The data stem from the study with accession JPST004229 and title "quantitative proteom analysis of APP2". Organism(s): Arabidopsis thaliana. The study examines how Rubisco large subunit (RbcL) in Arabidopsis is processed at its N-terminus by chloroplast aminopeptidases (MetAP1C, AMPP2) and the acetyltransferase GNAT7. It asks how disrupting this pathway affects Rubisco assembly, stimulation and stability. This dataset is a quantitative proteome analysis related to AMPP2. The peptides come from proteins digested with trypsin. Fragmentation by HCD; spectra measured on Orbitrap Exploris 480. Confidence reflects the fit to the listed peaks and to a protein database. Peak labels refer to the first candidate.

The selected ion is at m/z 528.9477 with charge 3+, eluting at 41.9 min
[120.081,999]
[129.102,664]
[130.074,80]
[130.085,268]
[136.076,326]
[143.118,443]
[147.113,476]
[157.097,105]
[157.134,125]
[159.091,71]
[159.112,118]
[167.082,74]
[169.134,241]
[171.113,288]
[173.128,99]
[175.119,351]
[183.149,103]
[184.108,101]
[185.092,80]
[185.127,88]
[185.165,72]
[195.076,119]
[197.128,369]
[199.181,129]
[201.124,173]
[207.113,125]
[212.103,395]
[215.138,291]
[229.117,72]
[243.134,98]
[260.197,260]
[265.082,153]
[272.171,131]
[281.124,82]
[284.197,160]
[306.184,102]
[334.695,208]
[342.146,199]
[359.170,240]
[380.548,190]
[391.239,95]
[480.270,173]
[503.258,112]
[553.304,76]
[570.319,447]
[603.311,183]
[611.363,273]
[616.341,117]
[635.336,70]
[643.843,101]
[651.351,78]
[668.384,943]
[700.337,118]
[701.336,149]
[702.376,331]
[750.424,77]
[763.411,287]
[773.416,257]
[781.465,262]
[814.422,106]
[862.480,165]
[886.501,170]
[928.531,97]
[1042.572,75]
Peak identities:
- 175.12: y1 +R
- 272.17: y2 +P
- 611.36: y5 +PNK
- 306.18: y5^2
- 668.38: y6 +G
- 334.70: y6^2
- 781.47: y7 +I
- 391.24: y7^2
- 928.53: y8 +F
- 1042.57: y9 +N
- 570.32: y10^2 +P
- 212.10: b2 +NP
- 651.35: y6-NH3
- 635.34: y11-NH3^2
- 195.08: b2-NH3
- 281.12: b3-H2O
- 184.11: a2
- 359.17: FPN internal
- 120.08: immonium F
Candidate sequences:
#1 NPSFPNFIGPNKPR - 99%
PTMs: none
Monoisotopic mass: 1583.8209 Da
Share of listed intensity explained: 38%
Bonds covered: 9 of 13
Neutral mass: 1583.821 Da
Residues whose order the peaks leave open: N1-P2, S3-F4, P10-K12
Likely also present: VPVFLDGGVR (2+), giving b2 197.13, y5 503.26, y6 616.34, y7 763.41, y8 862.48